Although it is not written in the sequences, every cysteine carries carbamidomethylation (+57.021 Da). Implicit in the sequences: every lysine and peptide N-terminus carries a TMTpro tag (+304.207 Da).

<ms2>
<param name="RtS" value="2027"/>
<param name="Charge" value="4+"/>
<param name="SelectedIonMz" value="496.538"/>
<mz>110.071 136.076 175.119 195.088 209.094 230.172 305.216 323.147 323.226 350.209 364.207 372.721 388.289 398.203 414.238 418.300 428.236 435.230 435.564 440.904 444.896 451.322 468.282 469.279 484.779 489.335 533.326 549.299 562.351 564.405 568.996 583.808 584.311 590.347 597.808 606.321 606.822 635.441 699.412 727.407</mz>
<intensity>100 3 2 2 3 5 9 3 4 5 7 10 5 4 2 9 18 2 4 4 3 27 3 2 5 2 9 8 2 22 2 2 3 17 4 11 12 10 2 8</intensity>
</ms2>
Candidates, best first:
  LN[Deamidated]GHQLENHALK - 0.99
Modifications: deamidation on N2; Monoisotopic mass: 1982.1195 Da; Share of listed intensity explained: 80%; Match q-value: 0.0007; Protein match: Insulin-like growth factor 2 mRNA-binding protein 1 (IGF2BP1, Q9NZI8); Taxon: Homo sapiens; Stretches of unproven order: none
Peak labels: {"y(1)": 451.322, "y(2)": 564.405, "y(3)": 635.441, "b(1)": 418.300, "b(2)": 533.326, "b(3)": 590.347, "b(4)": 727.407, "b(4)^2": 364.207, "b(5)^2": 428.236, "b(6)^2": 484.779, "b(7)^2": 549.299, "b(8)^2": 606.321, "b(8)-17^2": 597.808, "a(3)": 562.351, "a(4)": 699.412, "int(GH)": 195.088, "int(GHQ)": 323.147, "imm. H": 110.071, "intact tag": 305.216, "b(8)^2+i": 606.822}

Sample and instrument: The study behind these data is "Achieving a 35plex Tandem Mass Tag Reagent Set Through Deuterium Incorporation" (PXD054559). Species: Homo sapiens. Proteins were digested with trypsin. Method used for fragmentation: HCD.